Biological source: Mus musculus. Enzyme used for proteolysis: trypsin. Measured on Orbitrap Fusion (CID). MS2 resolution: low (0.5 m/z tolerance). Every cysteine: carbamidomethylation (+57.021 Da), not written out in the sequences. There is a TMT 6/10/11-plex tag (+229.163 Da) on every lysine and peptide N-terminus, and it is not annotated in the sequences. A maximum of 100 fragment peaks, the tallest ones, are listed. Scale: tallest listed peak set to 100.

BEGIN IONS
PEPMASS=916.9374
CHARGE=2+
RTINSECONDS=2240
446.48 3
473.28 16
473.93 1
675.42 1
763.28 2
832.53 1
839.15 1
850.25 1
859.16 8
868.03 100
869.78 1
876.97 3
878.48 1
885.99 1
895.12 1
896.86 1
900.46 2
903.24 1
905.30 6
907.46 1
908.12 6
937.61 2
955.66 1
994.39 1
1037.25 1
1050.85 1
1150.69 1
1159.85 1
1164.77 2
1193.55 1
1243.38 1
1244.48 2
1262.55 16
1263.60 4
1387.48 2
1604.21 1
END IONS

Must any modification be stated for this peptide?
Affirmative: phosphorylation on S11.

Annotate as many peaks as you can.
473.28 y(2) +PK; 446.48 b(2) +TD; 763.28 b(5) +STE; 1193.55 b(10); 1262.55 b(11)-H3PO4; 868.03 precursor-H3PO4^2; 908.12 precursor-H2O^2; 1263.60 b(11)-H3PO4 isotope

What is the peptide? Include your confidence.
1. TDSTESSGAQS[+79.9663]PK - very high